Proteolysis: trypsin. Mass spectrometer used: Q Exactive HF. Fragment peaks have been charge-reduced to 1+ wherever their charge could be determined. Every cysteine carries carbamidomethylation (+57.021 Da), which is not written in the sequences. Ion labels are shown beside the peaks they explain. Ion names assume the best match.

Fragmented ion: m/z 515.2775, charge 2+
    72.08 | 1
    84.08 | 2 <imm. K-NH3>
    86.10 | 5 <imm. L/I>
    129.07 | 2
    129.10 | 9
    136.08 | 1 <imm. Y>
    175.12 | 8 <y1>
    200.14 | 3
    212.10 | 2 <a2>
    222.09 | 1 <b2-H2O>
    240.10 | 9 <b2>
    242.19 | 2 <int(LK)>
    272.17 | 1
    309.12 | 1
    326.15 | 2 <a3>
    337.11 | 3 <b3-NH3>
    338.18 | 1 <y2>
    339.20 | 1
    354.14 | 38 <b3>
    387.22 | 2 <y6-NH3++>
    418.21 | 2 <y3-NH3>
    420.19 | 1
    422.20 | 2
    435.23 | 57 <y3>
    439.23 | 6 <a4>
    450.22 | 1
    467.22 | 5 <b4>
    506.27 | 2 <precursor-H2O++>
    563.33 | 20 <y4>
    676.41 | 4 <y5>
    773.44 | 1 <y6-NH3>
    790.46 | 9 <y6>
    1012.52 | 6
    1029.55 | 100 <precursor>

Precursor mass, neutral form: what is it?
The m/z less the proton mass (1.00728), all multiplied by 2, is 1028.540 Da.

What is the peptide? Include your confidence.
(pyro)-QQNLKPYR
Conf.: 99%

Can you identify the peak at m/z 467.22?
That's b4 at m/z 467.22, in other words the first 4 residues (QQNL), charge 1+.